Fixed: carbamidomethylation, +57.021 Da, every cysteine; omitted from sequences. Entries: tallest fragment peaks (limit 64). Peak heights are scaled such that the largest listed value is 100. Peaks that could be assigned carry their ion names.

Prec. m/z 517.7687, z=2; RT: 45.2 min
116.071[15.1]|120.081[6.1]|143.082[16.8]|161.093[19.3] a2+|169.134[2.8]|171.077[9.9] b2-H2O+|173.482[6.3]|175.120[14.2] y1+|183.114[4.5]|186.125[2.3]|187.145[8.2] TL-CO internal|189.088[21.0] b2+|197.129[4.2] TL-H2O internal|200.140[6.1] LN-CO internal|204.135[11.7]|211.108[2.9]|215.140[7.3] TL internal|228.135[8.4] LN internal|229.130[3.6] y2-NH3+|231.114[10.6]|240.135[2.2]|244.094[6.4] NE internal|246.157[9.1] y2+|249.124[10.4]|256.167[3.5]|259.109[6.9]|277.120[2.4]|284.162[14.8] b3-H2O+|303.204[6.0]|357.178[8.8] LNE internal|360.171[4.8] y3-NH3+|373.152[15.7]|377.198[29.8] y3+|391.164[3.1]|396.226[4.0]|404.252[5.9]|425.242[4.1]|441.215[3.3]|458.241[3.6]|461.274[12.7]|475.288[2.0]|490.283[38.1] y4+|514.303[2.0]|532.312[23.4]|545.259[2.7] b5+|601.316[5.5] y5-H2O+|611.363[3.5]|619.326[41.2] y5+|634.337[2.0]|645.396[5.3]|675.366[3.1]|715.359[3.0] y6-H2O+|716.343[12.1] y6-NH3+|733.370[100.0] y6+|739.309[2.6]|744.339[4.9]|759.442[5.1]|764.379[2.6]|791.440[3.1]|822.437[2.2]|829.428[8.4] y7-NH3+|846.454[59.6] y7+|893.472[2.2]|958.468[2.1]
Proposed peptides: {"STLNEIMAR": "99%"}
Modified residues: none; Chemical formula: C42H75N13O15S; Theoretical neutral mass: 1033.5226 Da; Mass error: +0.2 ppm; Bonds covered: 7 of 8; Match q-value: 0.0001; From protein: Amino acid ABC transporter, periplasmic amino acid-binding protein (DVU_0966, Q72DG3); Location: 31-39; Observed mass: 1033.523 Da

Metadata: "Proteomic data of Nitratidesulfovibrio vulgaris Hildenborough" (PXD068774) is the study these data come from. Biological source: Nitratidesulfovibrio vulgaris str. Hildenborough. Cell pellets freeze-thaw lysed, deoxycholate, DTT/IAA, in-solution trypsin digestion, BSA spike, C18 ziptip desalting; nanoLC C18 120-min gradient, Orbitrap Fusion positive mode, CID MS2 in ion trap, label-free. Experimental condition: strain: Hildenborough DSM 644; material: whole cell pellet; treatment: no sulfamethoxazole; dose: 0 µM; medium: hydrogen, acetate, sulfate; time: day 31, late stationary phase; extract: tryptic digest of crude extract. The protease used was trypsin. Which instrument and fragmentation? Orbitrap Fusion and HCD.